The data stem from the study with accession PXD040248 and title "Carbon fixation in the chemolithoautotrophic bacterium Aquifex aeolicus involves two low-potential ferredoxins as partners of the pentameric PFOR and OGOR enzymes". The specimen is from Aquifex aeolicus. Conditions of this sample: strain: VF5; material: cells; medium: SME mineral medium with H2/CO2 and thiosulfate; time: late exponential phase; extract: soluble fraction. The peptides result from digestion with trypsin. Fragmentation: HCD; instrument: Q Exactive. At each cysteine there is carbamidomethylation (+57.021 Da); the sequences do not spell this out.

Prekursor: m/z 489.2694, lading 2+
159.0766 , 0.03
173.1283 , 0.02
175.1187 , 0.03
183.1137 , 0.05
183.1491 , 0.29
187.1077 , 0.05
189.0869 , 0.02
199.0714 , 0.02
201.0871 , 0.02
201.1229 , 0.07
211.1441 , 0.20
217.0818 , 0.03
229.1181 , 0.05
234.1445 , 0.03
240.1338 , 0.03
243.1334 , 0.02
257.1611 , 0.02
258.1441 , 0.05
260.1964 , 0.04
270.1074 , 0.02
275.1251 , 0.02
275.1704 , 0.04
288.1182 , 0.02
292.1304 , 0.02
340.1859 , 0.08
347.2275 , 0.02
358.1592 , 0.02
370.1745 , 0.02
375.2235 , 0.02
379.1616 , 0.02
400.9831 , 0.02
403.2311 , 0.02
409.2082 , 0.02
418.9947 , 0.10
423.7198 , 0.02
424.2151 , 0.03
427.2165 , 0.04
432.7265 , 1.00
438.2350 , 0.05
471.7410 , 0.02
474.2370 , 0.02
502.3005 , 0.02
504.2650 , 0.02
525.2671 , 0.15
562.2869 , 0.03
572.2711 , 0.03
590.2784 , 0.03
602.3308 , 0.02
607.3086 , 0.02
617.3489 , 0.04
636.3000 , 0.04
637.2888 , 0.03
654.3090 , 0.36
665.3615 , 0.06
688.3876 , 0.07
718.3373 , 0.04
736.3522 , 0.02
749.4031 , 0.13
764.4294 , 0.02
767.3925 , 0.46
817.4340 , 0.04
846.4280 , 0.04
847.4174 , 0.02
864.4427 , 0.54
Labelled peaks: y2 +QK (275.1704); y3 +Y (438.2350); y4 +S (525.2671); y5 +E (654.3090); y6 +L (767.3925); y7 +P (864.4427); y7 2+ (432.7265); b2 +IP (211.1441); y2-H2O (257.1611); y2-NH3 (258.1441); y5-H2O (636.3000); y5-NH3 (637.2888); y7-H2O (846.4280); y7-NH3 (847.4174); y7-H2O 2+ (423.7198); y7-NH3 2+ (424.2151); a2 (183.1491); ES-CO internal (189.0869); ES-H2O internal (199.0714); ES internal (217.0818); LE internal (243.1334); YQ internal (292.1304); PLE internal (340.1859); SYQ internal (379.1616); PLES internal (427.2165); PLESY internal (590.2784); PLESYQ internal (718.3373)
Putative peptide: IPLESYQK
ID confidence: confident, 99%
Not ruled out: none
Chemical formula: C45H72N10O14
Mass error: +1.3 ppm
Bond coverage: 6 of 7
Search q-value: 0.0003
Protein match: CRISPR type III-associated protein domain-containing protein (aq_385, O66706)
Position in protein: 198-205
Residues the ladder does not order: Q7-K8
Likely interfering peptide: NPVYVVER, charge 2, m/z 488.27; its peaks: y1 (175.1187); y3 (403.2311); b4 (474.2370); y4 (502.3005); y5 (665.3615); y6 (764.4294)